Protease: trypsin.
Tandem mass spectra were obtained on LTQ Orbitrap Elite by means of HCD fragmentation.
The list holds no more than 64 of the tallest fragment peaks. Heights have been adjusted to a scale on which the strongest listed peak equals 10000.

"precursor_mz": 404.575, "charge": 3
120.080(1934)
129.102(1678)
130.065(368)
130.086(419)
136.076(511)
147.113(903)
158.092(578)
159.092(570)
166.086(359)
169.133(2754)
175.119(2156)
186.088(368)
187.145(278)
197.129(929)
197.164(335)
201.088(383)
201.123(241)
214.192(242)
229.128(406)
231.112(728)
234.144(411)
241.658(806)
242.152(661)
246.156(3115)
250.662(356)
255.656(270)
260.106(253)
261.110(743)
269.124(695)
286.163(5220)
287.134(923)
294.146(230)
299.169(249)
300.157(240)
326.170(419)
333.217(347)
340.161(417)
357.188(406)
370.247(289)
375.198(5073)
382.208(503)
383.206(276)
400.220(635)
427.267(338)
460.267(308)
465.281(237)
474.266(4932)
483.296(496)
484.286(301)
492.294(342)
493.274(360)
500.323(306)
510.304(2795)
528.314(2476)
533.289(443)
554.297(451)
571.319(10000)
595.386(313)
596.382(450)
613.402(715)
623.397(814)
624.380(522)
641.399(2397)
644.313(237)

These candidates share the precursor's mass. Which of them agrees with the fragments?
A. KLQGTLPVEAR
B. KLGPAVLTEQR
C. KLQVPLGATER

A

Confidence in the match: 99%
Fragment assignments: 158.09 [y1-NH3], 169.13 [PV-CO internal], 175.12 [y1], 186.09 [QG internal], 197.13 [PV internal], 201.09 [EA internal], 214.19 [a2], 229.13 [y2-NH3], 242.15 [LQ internal], 246.16 [y2], 255.66 [b5-H2O++], 269.12 [QGT-H2O internal], 286.16 [y5++], 287.13 [QGT internal], 299.17 [LQG internal], 300.16 [VEA internal], 326.17 [PVE internal], 357.19 [y3-H2O], 370.25 [b3], 375.20 [y3], 400.22 [LQGT internal], 427.27 [b4], 474.27 [y4], 500.32 [a5], 510.30 [b5-H2O], 528.31 [b5], 554.30 [y5-NH3], 571.32 [y5], 613.40 [a6], 641.40 [b6]